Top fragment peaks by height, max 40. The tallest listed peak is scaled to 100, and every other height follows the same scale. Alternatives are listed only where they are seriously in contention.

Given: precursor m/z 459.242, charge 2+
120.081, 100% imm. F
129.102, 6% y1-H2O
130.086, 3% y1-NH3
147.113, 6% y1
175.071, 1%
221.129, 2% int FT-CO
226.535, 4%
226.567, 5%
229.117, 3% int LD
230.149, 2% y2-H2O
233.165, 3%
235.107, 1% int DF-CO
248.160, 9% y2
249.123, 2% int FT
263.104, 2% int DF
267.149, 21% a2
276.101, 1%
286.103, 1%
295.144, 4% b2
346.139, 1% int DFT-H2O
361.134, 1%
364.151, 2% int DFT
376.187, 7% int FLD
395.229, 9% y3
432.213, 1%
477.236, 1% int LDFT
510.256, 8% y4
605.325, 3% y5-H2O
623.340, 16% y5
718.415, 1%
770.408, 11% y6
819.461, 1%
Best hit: FFLDFTK
Confidence in the match: 0.99
Modifications: none
Formula: C47H64N8O11
Calculated monoisotopic mass: 916.4695 Da
Share of listed intensity explained: 92%
Backbone bonds with an ion: 6 of 6
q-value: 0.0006
From protein: 4Fe-4S dicluster domain-containing protein (CBS1_01715, A0ABX5QUE9)
Location: 472-478
Species: Fervidobacterium changbaicum
Precursor neutral mass: 916.469 Da
Order not fixed by the main ion series: none

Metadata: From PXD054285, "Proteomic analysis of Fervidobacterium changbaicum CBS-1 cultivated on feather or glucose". The sample was sourced from Fervidobacterium changbaicum. Sample conditions: strain: CBS-1; genome: CP026721. Proteins were digested with trypsin. What were the spectra measured on? Orbitrap Exploris 480.